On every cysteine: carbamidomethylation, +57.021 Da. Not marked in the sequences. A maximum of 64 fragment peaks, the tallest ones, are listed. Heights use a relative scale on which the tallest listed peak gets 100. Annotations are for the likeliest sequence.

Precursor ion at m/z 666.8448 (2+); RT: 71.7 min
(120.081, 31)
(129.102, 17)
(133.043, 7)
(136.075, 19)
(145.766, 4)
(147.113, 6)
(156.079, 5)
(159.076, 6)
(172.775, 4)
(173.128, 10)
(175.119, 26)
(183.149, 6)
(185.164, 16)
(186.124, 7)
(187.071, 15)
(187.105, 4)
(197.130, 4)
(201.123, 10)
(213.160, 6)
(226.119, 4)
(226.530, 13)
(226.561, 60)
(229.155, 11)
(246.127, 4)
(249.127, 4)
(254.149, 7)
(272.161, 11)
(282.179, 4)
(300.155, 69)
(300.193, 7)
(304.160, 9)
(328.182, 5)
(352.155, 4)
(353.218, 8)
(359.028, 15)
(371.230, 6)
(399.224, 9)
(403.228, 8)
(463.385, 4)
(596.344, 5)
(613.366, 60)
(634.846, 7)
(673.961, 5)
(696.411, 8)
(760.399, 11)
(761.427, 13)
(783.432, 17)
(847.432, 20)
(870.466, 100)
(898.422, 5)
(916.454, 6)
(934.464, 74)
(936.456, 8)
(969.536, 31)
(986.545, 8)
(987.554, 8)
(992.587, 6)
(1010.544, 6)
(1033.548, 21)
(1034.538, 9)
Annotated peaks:
y1: 175.12
y2: 304.16
y3: 403.23
y5: 613.37
y6: 760.40
y7: 847.43
y8: 934.46
b2: 187.07
b3: 300.16
b4: 399.22
y5-NH3: 596.34
y7-CH4SO: 783.43
y8-CH4SO: 870.47
y8-H2O: 916.45
y9-CH4SO: 969.54
a2: 159.08
a3: 272.16
a4: 371.23
prec-CH4SO++: 634.85
internal LVS-H2O: 282.18
internal LVS: 300.19
Best candidate: ADLVSSM[Oxidation]PLVER (high, 99%)
Mods: oxidation on M7 | Calculated mass: 1331.6755 Da | From protein: Peptidase M55 (CBS1_07985, A0ABX5QTF9) | Residues: 234-245 | Order taken from the database: A1-D2, P8-L9

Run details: The material is from Fervidobacterium changbaicum. Conditions of this sample: strain: CBS-1; genome: CP026721. enzyme=trypsin. Acquired on Orbitrap Exploris 480.